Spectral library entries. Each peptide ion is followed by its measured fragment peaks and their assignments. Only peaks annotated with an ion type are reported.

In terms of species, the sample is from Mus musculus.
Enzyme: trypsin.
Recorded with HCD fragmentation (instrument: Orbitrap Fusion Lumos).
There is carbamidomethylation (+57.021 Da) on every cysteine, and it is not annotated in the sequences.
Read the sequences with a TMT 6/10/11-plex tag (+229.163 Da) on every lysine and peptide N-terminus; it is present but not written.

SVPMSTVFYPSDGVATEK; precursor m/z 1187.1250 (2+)
230.170,"0.58" = tag ion
289.207,"0.17" = a1
316.133,"0.08" = internal PMS
317.202,"1.00" = b1
376.276,"0.35" = y1
388.276,"0.53" = a2
398.260,"0.12" = b2-18
416.271,"0.91" = b2
417.180,"0.06" = internal PMST
505.319,"0.17" = y2
606.366,"0.31" = y3
616.369,"0.08" = a4
644.364,"0.16" = b4
677.403,"0.32" = y4
731.396,"0.19" = b5
804.448,"0.10" = a6
814.433,"0.13" = b6-18
832.444,"0.31" = b6
833.493,"0.58" = y6
903.516,"0.09" = a7
913.500,"0.09" = b7-18
931.511,"0.33" = b7
948.520,"0.09" = y7
1035.553,"0.07" = y8
1050.585,"0.07" = a8
1078.580,"0.32" = b8
1114.593,"0.08" = y9-18
1132.604,"0.79" = y9
1241.643,"0.13" = b9
1242.646,"0.17" = b9 13C
1295.667,"0.17" = y10
1296.670,"0.18" = y10 13C
1442.735,"0.12" = y11
1443.739,"0.17" = y11 13C
Conf.: secure, 99%

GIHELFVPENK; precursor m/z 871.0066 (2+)
120.080,"0.08" = immonium F
230.170,"0.85" = tag ion
267.109,"0.09" = internal HE
287.192,"0.17" = b1
372.281,"0.25" = a2
376.276,"0.33" = y1
400.276,"0.32" = b2
490.319,"0.11" = y2
537.335,"0.23" = b3
638.383,"0.09" = a4
666.377,"0.50" = b4
716.414,"1.00" = y4
751.468,"0.10" = a5
779.461,"0.33" = b5
815.483,"0.11" = y5
898.536,"0.12" = a6
926.531,"0.26" = b6
962.552,"0.16" = y6
1025.596,"0.14" = b7
Conf.: secure, 99%

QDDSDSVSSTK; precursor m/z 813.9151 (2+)
230.170,"0.86" = tag ion
330.234,"0.14" = a1
358.229,"0.27" = b1
376.276,"0.41" = y1
473.256,"0.44" = b2
477.323,"0.19" = y2
564.355,"0.32" = y3
588.283,"0.67" = b3
651.387,"0.58" = y4
675.314,"0.08" = b4
750.456,"0.13" = y5
790.342,"1.00" = b5
804.909,"0.46" = prec-18^2+
805.401,"0.19" = prec-17^2+
837.487,"0.69" = y6
859.360,"0.13" = b6-18
877.370,"0.35" = b6
948.447,"0.16" = a7
952.516,"0.12" = y7
958.429,"0.10" = b7-18
976.441,"0.28" = b7
1039.546,"0.60" = y8
1063.473,"0.23" = b8
1150.506,"0.12" = b9
1154.574,"0.29" = y9
1251.555,"0.14" = b10
1269.591,"0.29" = y10
Conf.: secure, 99%